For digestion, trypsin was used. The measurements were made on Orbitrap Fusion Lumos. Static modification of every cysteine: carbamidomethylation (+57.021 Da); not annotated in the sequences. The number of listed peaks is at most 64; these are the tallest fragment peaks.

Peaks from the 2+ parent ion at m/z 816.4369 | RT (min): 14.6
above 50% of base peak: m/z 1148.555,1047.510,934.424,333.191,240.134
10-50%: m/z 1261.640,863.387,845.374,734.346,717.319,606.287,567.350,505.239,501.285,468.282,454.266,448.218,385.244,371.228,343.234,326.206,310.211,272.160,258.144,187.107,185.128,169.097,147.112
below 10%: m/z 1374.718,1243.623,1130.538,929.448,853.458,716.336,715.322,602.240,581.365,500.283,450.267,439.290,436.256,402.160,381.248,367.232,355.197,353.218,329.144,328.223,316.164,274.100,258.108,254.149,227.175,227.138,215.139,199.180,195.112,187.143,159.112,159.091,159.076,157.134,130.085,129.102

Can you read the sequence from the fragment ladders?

The precursor's neutral mass is 1630.859 Da, given m/z 816.4369 and charge 2+.

The y ions, taken from the C-terminus, build up from water plus a proton (19.018):
y1 147.112: +128.094 = K
y2 333.191: +186.079 = W
y3 448.218: +115.027 = D
y4 505.239: +57.021 = G
y5 606.287: +101.048 = T
y6 734.346: +128.059 = Q
y7 863.387: +129.041 = E
y8 934.424: +71.037 = A
y9 1047.510: +113.086 = L/I
y10 1148.555: +101.045 = T
y11 1261.640: +113.085 = L/I
y12 1374.718: +113.078 = L/I
Gap between the last y ion and the whole peptide (MH+): 257.15 = a gap that may be E + K, or R + T (this step gives no order)

From a start of one proton (1.007), the b ions read from the N-terminal end:
b2 187.107: +186.100 = a gap that may be S + V (this step gives no order)
b3 258.144: +71.037 = A
b4 371.228: +113.084 = L/I

So far the sequence reads <186.100>ALLTLAEQTGDWK, with masses in place of the unread parts. Read L as L or I.

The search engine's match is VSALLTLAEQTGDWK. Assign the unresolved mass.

Gap 186.100 -> VS (186.100)
Calculated mass 1630.857 Da; observed 1630.859 Da.

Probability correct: 0.99
Explained peaks:
m/z 129.102: y1-H2O
m/z 130.085: y1-NH3
m/z 147.112: y1
m/z 157.134: internal AL-CO
m/z 159.076: internal SA
m/z 159.091: imm. W
m/z 159.112: a2
m/z 169.097: b2-H2O
m/z 185.128: internal AL
m/z 187.107: b2
m/z 187.143: internal LT-CO
m/z 199.180: internal LL-CO
m/z 215.139: internal LT
m/z 227.175: internal LL
m/z 240.134: b3-H2O
m/z 254.149: internal SAL-H2O
m/z 258.108: internal EQ
m/z 258.144: b3
m/z 272.160: internal SAL
m/z 274.100: internal TGD
m/z 310.211: internal LLT-H2O
m/z 316.164: y2-NH3
m/z 328.223: internal LLT
m/z 329.144: internal AEQ
m/z 333.191: y2
m/z 343.234: a4
m/z 353.218: b4-H2O
m/z 371.228: b4
m/z 385.244: internal SALL
m/z 402.160: internal QTGD
m/z 448.218: y3
m/z 505.239: y4
m/z 567.350: b6-H2O
m/z 606.287: y5
m/z 716.336: y6-H2O
m/z 717.319: y6-NH3
m/z 734.346: y6
m/z 845.374: y7-H2O
m/z 863.387: y7
m/z 934.424: y8
m/z 1047.510: y9
m/z 1130.538: y10-H2O
m/z 1148.555: y10
m/z 1243.623: y11-H2O
m/z 1261.640: y11
m/z 1374.718: y12